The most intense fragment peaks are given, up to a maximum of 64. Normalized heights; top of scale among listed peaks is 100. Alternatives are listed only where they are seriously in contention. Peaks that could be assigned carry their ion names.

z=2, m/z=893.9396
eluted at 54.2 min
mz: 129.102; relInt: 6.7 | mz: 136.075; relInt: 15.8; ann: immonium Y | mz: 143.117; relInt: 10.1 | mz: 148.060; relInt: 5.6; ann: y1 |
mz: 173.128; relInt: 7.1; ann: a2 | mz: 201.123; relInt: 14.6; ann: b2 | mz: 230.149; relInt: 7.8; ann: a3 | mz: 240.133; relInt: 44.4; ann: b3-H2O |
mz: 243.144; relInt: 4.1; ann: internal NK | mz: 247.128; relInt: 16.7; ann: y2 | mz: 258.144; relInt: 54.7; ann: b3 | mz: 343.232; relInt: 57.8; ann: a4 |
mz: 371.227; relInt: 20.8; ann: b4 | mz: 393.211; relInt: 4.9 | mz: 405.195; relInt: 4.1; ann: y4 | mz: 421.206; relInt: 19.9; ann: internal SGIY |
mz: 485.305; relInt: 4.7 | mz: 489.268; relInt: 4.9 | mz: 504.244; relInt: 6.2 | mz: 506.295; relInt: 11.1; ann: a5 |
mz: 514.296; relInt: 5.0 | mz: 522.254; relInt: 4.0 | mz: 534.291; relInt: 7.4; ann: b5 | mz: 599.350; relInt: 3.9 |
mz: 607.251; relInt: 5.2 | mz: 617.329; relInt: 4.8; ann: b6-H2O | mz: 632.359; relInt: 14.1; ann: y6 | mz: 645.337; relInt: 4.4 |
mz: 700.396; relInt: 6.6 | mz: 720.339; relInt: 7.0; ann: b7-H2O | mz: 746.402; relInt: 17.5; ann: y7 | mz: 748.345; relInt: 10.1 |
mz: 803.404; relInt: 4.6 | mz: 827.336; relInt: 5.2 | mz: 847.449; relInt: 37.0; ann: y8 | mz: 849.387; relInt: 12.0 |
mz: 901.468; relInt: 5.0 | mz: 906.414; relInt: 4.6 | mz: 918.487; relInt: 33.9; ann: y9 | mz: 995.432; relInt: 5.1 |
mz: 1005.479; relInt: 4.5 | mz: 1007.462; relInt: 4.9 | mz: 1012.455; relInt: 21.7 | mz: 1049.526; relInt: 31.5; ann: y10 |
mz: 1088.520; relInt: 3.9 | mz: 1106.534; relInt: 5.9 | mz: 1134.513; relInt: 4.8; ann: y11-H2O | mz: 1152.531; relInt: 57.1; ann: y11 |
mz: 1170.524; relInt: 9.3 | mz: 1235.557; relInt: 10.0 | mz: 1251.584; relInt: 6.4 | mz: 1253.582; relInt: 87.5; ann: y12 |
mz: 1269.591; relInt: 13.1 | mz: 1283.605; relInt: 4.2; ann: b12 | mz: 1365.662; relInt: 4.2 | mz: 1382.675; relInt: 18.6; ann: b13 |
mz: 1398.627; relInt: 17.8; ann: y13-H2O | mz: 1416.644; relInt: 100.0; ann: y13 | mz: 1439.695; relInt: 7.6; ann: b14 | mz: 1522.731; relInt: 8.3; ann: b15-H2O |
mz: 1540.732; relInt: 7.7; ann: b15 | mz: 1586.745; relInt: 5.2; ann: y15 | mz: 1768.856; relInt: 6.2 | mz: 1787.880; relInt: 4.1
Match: ISGIYTCMATNKVGTVE - near certain
Precursor mass error: +0.3 ppm; Matched intensity: 78%; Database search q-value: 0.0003; Neutral mass: 1785.865 Da; Residues whose order the peaks leave open: I1-S2

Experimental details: Derived from Bos taurus. Digestion protocol: none (no protease).